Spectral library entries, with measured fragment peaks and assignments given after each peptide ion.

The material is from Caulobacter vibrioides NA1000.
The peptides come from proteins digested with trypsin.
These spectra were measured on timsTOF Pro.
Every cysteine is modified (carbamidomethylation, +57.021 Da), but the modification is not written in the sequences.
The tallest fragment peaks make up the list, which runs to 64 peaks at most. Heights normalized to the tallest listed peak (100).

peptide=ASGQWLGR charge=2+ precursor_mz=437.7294
- 232.138 7 <y2>
- 255.109 19 <internal SGQ-H2O>
- 257.637 17
- 258.092 18
- 270.123 12
- 273.117 22 <internal SGQ>
- 275.261 6
- 300.161 12
- 306.687 14
- 312.147 7
- 326.127 6
- 329.206 6
- 333.067 9
- 345.222 19 <y3>
- 345.231 11
- 346.232 15
- 370.149 21
- 371.209 7
- 384.178 11
- 396.186 10
- 399.134 19
- 401.128 10
- 409.673 11
- 417.214 6
- 419.157 9
- 427.125 11
- 430.224 10
- 447.229 11
- 448.224 8
- 465.264 10
- 493.244 7
- 498.297 6
- 502.247 8
- 503.262 9
- 519.242 10
- 531.303 100 <y4>
- 540.231 8
- 551.293 9
- 578.297 6
- 587.316 11
- 603.347 7
- 608.316 10
- 642.318 13
- 642.342 10 <y5-NH3>
- 643.330 7 <b6>
- 652.344 16
- 653.135 10
- 653.354 16
- 659.354 8 <y5>
- 663.361 8
- 672.332 9
- 675.382 9
- 678.374 19
- 699.378 9
- 700.355 9 <b7>
- 716.384 98 <y6>
- 718.296 9
- 742.377 7
- 760.409 6
- 761.352 7
- 774.381 10
- 787.391 11
- 795.392 7
- 803.416 40 <y7>
How sure: high, 99%

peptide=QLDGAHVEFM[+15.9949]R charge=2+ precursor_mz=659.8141
- 214.154 4 <a2>
- 216.119 5
- 240.168 5
- 254.091 5
- 263.056 4
- 282.079 5
- 339.167 8 <b3-H2O>
- 340.163 9 <y5-H2O 2+>
- 341.155 4
- 345.190 5
- 355.239 6
- 366.173 7
- 370.170 4
- 386.201 4
- 389.241 4
- 395.153 4
- 397.173 7 <b4-NH3>
- 409.199 6
- 417.706 6 <y6 2+>
- 419.206 4
- 450.732 5
- 454.718 4
- 455.184 5
- 460.263 4
- 464.714 5
- 475.226 6
- 480.210 4
- 482.233 14
- 486.225 4
- 517.306 4
- 534.278 4
- 564.285 5
- 577.272 10
- 587.258 5
- 591.329 4
- 598.259 17 <y4>
- 600.790 5
- 606.273 11
- 616.326 4
- 618.809 30
- 620.800 9
- 622.304 4 <b6>
- 625.306 4
- 627.316 6
- 627.815 6 <precursor-CH4SO 2+>
- 628.860 4
- 633.334 10 <y5-CH4SO>
- 642.799 7
- 650.806 74 <precursor-H2O 2+>
- 652.831 4
- 675.361 4
- 697.335 5 <y5>
- 704.332 7 <b7-NH3>
- 771.399 7
- 898.453 4 <y8-CH4SO>
- 899.469 9
- 907.478 4
- 951.472 7
- 962.455 13 <y8>
- 1013.472 21
- 1077.475 7 <y9>
- 1078.509 4
- 1237.609 59
- 1301.589 100
How sure: high, 99%

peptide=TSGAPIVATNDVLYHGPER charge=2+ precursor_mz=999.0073
- 310.205 3
- 342.189 3
- 383.160 2
- 410.279 3
- 414.192 2 <b5>
- 456.259 1
- 458.236 6 <y4>
- 471.260 2
- 499.287 2 <a6>
- 509.266 3 <b6-H2O>
- 510.299 2
- 527.280 2 <b6>
- 535.329 2
- 584.315 2
- 588.299 2
- 595.296 7 <y5>
- 608.340 1 <b7-H2O>
- 609.336 3
- 626.341 3 <b7>
- 635.828 1
- 679.388 1 <b8-H2O>
- 680.387 1
- 681.689 1
- 697.387 1 <b8>
- 698.382 2
- 713.775 2
- 718.385 2
- 728.860 1
- 758.357 2 <y6>
- 759.369 3
- 769.303 1
- 778.378 3
- 780.443 2
- 817.721 1
- 831.947 2 <y15-H2O 2+>
- 832.431 2 <y15-NH3 2+>
- 841.948 1
- 859.745 2
- 876.468 2 <y16 2+>
- 919.698 2
- 928.700 1
- 948.982 2
- 960.108 2
- 960.554 4
- 971.471 1
- 974.994 3
- 978.513 1
- 981.532 2
- 990.727 1
- 990.772 1
- 990.986 2
- 991.993 2
- 996.482 2
- 1000.991 3
- 1027.509 2 <b11>
- 1199.583 2 <y10>
- 1223.566 2
- 1300.637 2 <y11>
- 1303.695 2
- 1371.665 3 <y12>
- 1997.017 100 <precursor>
How sure: high, 99%

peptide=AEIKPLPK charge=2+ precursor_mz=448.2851
- 207.148 2
- 211.144 5 <internal PL>
- 226.154 11 <y2-H2O>
- 242.185 8 <internal IK>
- 244.165 43 <y2>
- 254.145 6
- 270.664 3
- 283.189 3 <y5-NH3 2+>
- 314.167 3 <b3>
- 318.686 4
- 321.229 12
- 322.207 4
- 323.174 4
- 323.211 12
- 333.174 3
- 339.240 37 <y3-H2O>
- 353.215 3
- 357.251 9 <y3>
- 361.233 3
- 367.233 20
- 368.222 3
- 374.227 3
- 384.221 3
- 395.257 3
- 395.751 3
- 412.769 3 <y7 2+>
- 424.332 7
- 435.309 5
- 436.291 8 <y4-H2O>
- 439.290 3
- 440.273 3
- 442.266 9 <b4>
- 450.273 6
- 452.325 4 <internal IKPL>
- 453.318 8
- 454.302 100 <y4>
- 468.285 4 <internal EIKP>
- 480.317 11
- 482.218 3
- 508.251 2
- 511.315 3
- 535.355 7
- 539.319 13 <b5>
- 555.353 3
- 557.336 3
- 563.355 14
- 564.387 6
- 564.399 5
- 566.377 3
- 581.365 7
- 581.376 3
- 582.397 67 <y5>
- 591.351 6
- 609.362 4
- 610.365 4
- 624.404 17 <a6>
- 634.391 4 <b6-H2O>
- 652.404 47 <b6>
- 678.451 3 <y6-NH3>
- 695.475 52 <y6>
- 767.460 6
- 806.513 44 <y7-H2O>
- 824.525 18 <y7>
- 895.562 45 <precursor>
How sure: high, 99%